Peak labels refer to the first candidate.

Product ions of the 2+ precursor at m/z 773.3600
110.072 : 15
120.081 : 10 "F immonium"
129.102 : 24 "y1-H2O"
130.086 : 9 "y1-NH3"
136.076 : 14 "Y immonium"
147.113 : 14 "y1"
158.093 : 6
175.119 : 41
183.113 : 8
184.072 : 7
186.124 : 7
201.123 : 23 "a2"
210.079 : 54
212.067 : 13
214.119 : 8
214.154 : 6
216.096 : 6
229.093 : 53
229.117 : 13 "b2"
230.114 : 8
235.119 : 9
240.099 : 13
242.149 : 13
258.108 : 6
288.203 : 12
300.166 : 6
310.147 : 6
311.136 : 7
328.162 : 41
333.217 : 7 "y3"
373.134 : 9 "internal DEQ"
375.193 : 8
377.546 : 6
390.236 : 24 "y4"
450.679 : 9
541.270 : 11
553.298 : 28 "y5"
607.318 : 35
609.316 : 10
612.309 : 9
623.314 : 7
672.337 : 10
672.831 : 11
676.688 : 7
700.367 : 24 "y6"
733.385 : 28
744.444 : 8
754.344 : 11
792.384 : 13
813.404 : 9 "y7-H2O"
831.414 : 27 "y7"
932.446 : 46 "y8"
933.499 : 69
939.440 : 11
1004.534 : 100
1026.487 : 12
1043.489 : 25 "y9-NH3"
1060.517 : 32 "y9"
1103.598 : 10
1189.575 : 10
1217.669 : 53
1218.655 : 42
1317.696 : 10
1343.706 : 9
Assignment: LDEQQTMFYGSVK, strong, 90%
Modifications: none; Molecular formula: C68H104N16O23S; Monoisotopic mass: 1544.7181 Da; Explained intensity: 28%; Source protein: Vasoactive intestinal polypeptide receptor 1 (VIPR1, P32241); Neutral mass: 1544.705 Da; Stretches of unproven order: L1-D2, E3-Q4, S11-V12

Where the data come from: The specimen is from Homo sapiens. Fragmented using HCD.